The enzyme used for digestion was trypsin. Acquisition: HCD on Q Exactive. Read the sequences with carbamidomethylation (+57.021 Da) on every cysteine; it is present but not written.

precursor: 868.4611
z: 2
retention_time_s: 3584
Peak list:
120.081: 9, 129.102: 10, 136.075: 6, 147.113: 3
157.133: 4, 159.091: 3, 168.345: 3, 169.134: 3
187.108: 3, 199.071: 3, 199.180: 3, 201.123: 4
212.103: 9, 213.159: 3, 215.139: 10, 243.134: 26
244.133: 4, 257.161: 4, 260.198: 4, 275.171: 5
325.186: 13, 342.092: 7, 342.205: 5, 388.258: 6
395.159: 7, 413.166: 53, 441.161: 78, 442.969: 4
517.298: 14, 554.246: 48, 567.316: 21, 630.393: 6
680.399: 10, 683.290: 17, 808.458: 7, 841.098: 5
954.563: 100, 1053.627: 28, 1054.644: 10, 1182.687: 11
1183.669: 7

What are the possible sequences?
[-17.0265]-QDDVLEVPNLIEIQK, 99%

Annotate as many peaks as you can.
129.102 y(1)-H2O, 147.113 y(1), 199.071 a(2), 212.103 int PN, 213.159 int VL, 215.139 int LE-CO, 243.134 int LE, 257.161 y(2)-H2O, 275.171 y(2), 325.186 int PNL, 342.092 b(3), 342.205 int VLE, 388.258 y(3), 413.166 a(4), 441.161 b(4), 517.298 y(4), 554.246 b(5), 567.316 int PNLIE, 680.399 int PNLIEI, 683.290 b(6), 954.563 y(8), 1053.627 y(9), 1182.687 y(10)